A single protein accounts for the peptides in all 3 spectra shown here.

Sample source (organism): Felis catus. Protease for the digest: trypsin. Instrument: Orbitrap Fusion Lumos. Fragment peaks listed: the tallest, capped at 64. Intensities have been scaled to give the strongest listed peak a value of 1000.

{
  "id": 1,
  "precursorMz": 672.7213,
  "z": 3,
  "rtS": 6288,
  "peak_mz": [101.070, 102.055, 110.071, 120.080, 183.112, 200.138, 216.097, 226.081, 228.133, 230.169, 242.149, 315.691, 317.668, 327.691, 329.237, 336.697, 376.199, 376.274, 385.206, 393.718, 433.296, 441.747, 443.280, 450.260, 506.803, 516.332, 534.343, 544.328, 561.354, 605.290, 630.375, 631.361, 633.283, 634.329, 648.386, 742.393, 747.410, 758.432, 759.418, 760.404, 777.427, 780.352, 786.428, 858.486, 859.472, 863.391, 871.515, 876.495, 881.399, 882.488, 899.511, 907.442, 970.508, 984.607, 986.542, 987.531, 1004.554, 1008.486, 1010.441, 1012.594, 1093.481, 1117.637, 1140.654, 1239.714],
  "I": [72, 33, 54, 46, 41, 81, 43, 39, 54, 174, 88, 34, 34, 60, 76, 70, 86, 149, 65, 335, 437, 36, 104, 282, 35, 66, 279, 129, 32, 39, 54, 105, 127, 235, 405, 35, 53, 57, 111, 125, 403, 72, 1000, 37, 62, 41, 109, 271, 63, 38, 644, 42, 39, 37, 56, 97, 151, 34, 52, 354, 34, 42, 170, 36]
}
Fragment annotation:
376.274  y1+
433.296  y2+
534.343  y3+
648.386  y4+
777.427  y5+
876.495  y6+
1004.554  y7+
1117.637  y8+
329.237  b1+
443.280  b2+
544.328  b3+
786.428  b5+
899.511  b6+
1012.594  b7+
1140.654  b8+
1239.714  b9+
630.375  y4-H2O+
631.361  y4-NH3+
315.691  y4-H2O++
759.418  y5-H2O+
760.404  y5-NH3+
858.486  y6-H2O+
859.472  y6-NH3+
986.542  y7-H2O+
987.531  y7-NH3+
882.488  b6-NH3+
516.332  a3+
758.432  a5+
871.515  a6+
200.138  int(NL-CO)
216.097  int(NT)
228.133  int(NL)
242.149  int(LQ)
101.070  imm(Q)
102.055  imm(E)
230.169  cleaved tag
Rank 1: (+229.16)-VNTQNLLQVENTGK(+229.16)
Confidence: 99%
Likely also present: (+229.16)-NC(+57.02)EFTETC(+57.02)LPSQFR [z=3] - b3+ 633.283, y5+ 634.329, y6+ 747.410, b4+ 780.352, b5+ 881.399, y7+ 907.442, y8+ 1008.486, b6+ 1010.441

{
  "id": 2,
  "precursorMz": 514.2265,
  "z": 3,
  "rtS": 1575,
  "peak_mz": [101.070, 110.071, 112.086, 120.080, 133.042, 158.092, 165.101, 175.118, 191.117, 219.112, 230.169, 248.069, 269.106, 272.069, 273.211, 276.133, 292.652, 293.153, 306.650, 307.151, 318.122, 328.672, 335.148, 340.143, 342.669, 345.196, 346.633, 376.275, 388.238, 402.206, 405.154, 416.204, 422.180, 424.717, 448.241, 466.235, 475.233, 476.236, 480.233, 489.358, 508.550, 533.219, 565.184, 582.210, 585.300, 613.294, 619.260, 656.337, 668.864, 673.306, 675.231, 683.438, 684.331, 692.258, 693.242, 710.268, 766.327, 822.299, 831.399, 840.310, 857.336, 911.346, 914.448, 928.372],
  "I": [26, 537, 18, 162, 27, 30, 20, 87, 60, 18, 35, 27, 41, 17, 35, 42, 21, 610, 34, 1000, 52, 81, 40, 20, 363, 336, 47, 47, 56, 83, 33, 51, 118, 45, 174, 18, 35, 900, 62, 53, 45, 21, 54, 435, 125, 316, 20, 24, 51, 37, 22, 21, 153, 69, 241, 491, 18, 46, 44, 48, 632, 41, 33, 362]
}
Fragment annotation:
175.118  y1+
335.148  y2+
422.180  y3+
582.210  y4+
710.268  y5+
857.336  y6+
928.372  y7+
533.219  y8++
345.196  b1+
476.236  b2+
613.294  b3+
307.151  b3++
684.331  b4+
342.669  b4++
831.399  b5+
416.204  b5++
480.233  b6++
158.092  y1-NH3+
318.122  y2-NH3+
405.154  y3-NH3+
565.184  y4-NH3+
692.258  y5-H2O+
693.242  y5-NH3+
346.633  y5-H2O++
840.310  y6-NH3+
911.346  y7-NH3+
448.241  a2+
585.300  a3+
656.337  a4+
508.550  prec-NH3+++
191.117  int(AF-CO)
219.112  int(AF)
248.069  int(C(+57.02)S)
269.106  int(MH)
276.133  int(FQ)
340.143  int(MHA)
101.070  imm(Q)
110.071  imm(H)
112.086  imm(R-NH3)
120.080  imm(F)
133.042  imm(C(cam))
230.169  cleaved tag
Rank 1: (+229.16)-DMHAFQC(+57.02)SC(+57.02)R
Confidence: 99%

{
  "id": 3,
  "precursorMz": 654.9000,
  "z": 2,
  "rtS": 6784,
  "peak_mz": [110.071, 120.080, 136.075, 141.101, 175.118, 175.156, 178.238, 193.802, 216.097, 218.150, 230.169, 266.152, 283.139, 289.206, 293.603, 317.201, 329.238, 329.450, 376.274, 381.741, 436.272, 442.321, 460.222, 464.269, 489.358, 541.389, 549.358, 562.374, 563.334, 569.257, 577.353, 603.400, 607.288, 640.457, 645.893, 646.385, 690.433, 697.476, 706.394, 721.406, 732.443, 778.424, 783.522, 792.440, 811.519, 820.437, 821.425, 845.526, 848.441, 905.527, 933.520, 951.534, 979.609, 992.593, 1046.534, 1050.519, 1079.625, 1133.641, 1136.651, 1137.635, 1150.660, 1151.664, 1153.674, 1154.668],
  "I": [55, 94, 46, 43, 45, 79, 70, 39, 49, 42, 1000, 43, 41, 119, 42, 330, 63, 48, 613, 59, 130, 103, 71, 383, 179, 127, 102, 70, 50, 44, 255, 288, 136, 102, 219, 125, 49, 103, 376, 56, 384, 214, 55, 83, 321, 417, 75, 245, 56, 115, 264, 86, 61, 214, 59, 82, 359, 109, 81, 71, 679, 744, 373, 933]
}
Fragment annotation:
376.274  y1+
489.358  y2+
603.400  y3+
732.443  y4+
845.526  y5+
992.593  y6+
317.201  b1+
464.269  b2+
577.353  b3+
706.394  b4+
820.437  b5+
933.520  b6+
289.206  a1+
436.272  a2+
549.358  a3+
792.440  a5+
905.527  a6+
645.893  prec-H2O++
646.385  prec-NH3++
120.080  imm(F)
230.169  cleaved tag
Rank 1: (+229.16)-SFLENLK(+229.16)
Confidence: 99%

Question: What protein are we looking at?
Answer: Phenazine biosynthesis like protein domain containing (PBLD, A0ABI7ZBV2).

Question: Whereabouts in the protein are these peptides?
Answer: SFLENLK (172-178), VNTQNLLQVENTGK (179-192), DMHAFQCSCR (249-258).

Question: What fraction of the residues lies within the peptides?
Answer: The peptides cover 31 of the 288 residues, i.e. 11%.